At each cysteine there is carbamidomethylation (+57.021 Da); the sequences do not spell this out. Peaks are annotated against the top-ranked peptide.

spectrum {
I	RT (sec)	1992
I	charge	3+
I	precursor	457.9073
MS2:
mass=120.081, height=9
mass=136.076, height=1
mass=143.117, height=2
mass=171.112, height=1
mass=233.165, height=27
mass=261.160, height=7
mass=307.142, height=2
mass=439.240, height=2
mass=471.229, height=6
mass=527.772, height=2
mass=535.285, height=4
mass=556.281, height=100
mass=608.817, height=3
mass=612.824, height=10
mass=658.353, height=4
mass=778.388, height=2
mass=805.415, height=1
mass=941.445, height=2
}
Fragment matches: [(307.142, "y2+"), (778.388, "y6+"), (941.445, "y7+"), (471.229, "y7++"), (527.772, "y8++"), (556.281, "y9++"), (612.824, "y10++"), (261.160, "b2+"), (233.165, "a2+"), (143.117, "int IG-CO"), (171.112, "int IG"), (120.081, "imm. F"), (136.076, "imm. Y")]
Peptide candidates:
1. FIGIYSVRECK (99%)
Modifications: only the fixed ones
Chemical formula: C62H98N16O17S
Calculated monoisotopic mass: 1370.7017 Da
Matched intensity: 92%
Measured neutral mass: 1370.700 Da

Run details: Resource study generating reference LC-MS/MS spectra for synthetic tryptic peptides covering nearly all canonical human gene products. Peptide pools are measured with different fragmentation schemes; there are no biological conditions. Sample conditions: run type: standard. Which fragmentation method? HCD. Material: synthetic peptides.